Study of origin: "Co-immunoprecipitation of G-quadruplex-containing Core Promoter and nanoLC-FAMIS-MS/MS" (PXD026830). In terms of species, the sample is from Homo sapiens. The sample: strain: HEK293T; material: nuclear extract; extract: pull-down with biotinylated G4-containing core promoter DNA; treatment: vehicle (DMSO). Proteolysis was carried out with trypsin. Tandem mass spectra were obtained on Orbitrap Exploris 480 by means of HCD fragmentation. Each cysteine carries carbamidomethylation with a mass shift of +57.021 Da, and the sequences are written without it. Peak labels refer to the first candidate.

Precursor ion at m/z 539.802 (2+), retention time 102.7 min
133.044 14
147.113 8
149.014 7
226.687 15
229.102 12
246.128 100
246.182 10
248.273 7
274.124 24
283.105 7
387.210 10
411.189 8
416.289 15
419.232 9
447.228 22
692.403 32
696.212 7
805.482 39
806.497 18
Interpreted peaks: a1 at 133.044, y1 at 147.113, a2 at 246.128, y2 at 246.182, b2 at 274.124, b3 at 387.210, y4 at 416.289, internal IFEG at 447.228, y6 at 692.403, y7 at 805.482
Rank 1: CLIFEGLVK
ID confidence: very strong, 99%
Elemental formula: C50H83N11O13S
Calculated monoisotopic mass: 1077.5893 Da
Cleavages seen: 5 of 8
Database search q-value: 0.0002
Source protein: E3 ubiquitin-protein ligase SHPRH (SHPRH, Q149N8)
Taxon: Homo sapiens
Neutral mass: 1077.589 Da